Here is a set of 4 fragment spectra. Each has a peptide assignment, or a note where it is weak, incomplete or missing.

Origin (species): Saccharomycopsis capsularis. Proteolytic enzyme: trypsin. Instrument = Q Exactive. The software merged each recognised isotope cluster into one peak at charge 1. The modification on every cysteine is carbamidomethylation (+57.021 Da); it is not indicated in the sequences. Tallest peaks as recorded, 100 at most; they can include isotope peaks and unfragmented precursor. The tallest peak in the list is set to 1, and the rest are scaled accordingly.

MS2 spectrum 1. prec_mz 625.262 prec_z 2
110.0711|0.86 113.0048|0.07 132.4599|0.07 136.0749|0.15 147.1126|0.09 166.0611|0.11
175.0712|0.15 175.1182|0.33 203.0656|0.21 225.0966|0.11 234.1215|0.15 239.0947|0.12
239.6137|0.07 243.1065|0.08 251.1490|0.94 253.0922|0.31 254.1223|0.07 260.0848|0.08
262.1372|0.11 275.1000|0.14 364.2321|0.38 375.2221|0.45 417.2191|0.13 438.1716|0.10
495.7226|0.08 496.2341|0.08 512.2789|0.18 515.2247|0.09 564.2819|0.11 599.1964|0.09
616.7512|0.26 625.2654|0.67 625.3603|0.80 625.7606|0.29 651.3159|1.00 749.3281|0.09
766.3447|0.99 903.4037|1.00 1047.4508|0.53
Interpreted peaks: no ion series assigned
Proposed peptide: unassigned

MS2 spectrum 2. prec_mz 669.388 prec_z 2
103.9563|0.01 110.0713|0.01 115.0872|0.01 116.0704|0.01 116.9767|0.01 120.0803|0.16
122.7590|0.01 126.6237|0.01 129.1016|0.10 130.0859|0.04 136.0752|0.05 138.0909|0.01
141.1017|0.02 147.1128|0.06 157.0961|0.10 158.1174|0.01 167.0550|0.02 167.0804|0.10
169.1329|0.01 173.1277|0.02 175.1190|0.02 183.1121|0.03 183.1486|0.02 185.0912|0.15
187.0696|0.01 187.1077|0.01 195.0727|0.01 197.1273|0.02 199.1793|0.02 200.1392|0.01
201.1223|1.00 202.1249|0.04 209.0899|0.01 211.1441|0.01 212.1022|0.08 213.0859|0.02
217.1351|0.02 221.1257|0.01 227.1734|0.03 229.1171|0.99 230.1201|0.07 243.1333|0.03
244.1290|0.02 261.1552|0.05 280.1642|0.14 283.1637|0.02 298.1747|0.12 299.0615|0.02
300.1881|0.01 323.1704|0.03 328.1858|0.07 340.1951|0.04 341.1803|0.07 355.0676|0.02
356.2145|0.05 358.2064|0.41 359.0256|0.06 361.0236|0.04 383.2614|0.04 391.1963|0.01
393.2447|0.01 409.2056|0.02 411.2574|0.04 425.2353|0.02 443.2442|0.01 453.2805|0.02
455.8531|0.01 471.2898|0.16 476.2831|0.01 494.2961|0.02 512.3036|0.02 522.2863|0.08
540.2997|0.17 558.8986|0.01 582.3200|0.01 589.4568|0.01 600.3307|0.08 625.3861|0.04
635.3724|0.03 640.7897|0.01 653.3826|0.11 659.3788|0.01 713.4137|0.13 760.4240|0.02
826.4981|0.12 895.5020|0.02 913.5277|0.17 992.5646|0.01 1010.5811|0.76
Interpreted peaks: no ion series assigned
Proposed peptide: no peptide assigned

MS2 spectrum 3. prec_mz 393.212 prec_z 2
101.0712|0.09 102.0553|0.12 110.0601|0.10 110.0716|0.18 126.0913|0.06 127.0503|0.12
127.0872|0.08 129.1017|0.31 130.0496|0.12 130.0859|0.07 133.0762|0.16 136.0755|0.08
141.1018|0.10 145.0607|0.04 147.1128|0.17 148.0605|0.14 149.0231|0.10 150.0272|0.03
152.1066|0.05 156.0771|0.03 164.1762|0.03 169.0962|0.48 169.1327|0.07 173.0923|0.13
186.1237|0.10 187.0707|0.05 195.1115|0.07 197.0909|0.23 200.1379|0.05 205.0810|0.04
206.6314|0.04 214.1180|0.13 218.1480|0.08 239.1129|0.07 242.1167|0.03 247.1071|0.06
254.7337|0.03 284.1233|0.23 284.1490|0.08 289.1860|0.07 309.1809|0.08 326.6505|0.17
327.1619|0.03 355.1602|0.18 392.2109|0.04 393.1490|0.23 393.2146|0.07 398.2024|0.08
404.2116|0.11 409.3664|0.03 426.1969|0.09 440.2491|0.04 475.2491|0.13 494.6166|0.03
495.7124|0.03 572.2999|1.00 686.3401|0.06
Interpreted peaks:
- y1-H2O, 129.10
- y1-NH3, 130.09
- y1, 147.11
- a2, 186.12
- b2-NH3, 197.09
- y2-H2O, 200.14
- b2, 214.12
- y2, 218.15
- int. PAD, 284.12
- y3, 289.19
- int. PADA, 355.16
- y4, 404.21
- int. PADAA, 426.20
- y5, 475.25
- y6, 572.30
- y7, 686.34
Proposed peptide: VNPADAAK
Chance of being right: 0.99

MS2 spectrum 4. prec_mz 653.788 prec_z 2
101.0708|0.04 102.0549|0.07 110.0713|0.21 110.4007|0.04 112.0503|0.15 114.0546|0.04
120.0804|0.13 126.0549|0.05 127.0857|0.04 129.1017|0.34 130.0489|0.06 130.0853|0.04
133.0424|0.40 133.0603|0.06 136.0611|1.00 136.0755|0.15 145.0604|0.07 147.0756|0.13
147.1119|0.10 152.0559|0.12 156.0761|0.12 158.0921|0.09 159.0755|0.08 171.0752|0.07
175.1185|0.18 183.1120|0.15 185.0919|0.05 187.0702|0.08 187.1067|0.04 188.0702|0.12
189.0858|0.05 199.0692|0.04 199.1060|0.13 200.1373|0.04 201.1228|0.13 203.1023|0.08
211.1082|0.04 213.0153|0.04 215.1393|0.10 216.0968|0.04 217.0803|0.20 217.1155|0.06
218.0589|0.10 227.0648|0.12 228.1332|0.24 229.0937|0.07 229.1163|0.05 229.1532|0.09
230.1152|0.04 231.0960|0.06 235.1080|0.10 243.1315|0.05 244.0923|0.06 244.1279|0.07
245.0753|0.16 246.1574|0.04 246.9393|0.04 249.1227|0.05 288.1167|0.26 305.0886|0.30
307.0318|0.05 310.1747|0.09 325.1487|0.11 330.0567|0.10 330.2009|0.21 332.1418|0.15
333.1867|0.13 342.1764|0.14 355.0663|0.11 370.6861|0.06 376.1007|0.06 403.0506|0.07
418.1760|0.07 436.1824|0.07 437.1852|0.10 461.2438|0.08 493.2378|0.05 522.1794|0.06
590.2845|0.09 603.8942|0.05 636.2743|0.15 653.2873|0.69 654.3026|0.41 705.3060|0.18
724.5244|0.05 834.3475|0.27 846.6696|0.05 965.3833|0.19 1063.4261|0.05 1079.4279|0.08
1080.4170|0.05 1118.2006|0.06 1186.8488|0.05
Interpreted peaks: no ion series assigned
Proposed peptide: no confident match